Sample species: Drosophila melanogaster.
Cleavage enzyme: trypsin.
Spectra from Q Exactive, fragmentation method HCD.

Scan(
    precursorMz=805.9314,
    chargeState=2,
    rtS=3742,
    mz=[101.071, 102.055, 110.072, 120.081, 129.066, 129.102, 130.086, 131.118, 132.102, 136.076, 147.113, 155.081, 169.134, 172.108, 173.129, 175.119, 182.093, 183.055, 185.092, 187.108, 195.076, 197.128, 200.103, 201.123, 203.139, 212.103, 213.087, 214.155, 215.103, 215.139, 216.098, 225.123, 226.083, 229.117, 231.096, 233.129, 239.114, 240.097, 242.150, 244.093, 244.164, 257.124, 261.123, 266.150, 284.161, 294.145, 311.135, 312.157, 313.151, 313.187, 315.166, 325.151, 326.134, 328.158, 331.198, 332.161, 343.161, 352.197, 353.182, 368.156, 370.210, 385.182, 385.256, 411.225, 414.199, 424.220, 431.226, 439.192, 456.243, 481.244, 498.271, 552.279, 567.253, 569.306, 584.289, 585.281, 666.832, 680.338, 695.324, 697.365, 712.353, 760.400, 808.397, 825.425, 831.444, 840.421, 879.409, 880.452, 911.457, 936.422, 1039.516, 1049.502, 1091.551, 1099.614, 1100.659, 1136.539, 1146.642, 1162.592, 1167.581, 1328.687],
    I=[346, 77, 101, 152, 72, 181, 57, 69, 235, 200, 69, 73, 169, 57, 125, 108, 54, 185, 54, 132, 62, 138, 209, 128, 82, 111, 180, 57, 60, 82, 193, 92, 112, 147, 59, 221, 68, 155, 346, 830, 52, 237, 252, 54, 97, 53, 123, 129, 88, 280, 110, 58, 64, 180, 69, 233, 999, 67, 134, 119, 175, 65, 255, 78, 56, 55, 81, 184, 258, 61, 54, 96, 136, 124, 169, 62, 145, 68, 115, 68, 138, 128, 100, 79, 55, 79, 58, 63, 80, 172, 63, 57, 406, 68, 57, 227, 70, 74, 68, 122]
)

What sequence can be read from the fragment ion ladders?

Neutral mass 1609.848 Da (precursor m/z 805.9314, 2+).

y ions, from the C-terminus, starting at water plus a proton (19.018):
y1 132.102: +113.084 = L/I
y2 203.139: +71.037 = A
y3 331.198: +128.059 = Q
The last y ion falls 1279.66 short of MH+, which corresponds to unidentified residues

With a proton (1.007) as the starting point, the b ladder from the N-terminus reads:
b2 244.093: +243.086 = a gap that could be D + Q, or E + N, or G + W
b3 343.161: +99.068 = V
b4 456.243: +113.082 = L/I
b? 840.421: +384.178 = unidentified residues
b? 911.457: +71.036 = A
b? 1039.516: +128.059 = Q
b? 1167.581: +128.065 = Q

Joining the ladders at b 1167.581 and y 331.198: 113.08 = L/I

Putting the steps together: <gap 243.086>VL<gap 384.178>AQQLQAL. This is not a full sequence. Any L could be I.

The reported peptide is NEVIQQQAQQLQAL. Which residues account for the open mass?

243.086 = NE (calculated 243.086)
384.178 = QQQ (calculated 384.176)
Calculated mass 1609.842 Da; observed 1609.848 Da.

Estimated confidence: firm
Annotated peaks:
* 132.102 = y1
* 203.139 = y2
* 331.198 = y3
* 244.093 = b2
* 343.161 = b3
* 456.243 = b4
* 840.421 = b7
* 911.457 = b8
* 1039.516 = b9
* 1167.581 = b10
* 313.187 = y3-H2O
* 226.083 = b2-H2O
* 325.151 = b3-H2O
* 326.134 = b3-NH3
* 216.098 = a2
* 315.166 = a3
* 370.210 = int. IQQ
* 385.182 = int. QQQ
* 498.271 = int. IQQQ
* 101.071 = immonium Q
* 102.055 = immonium E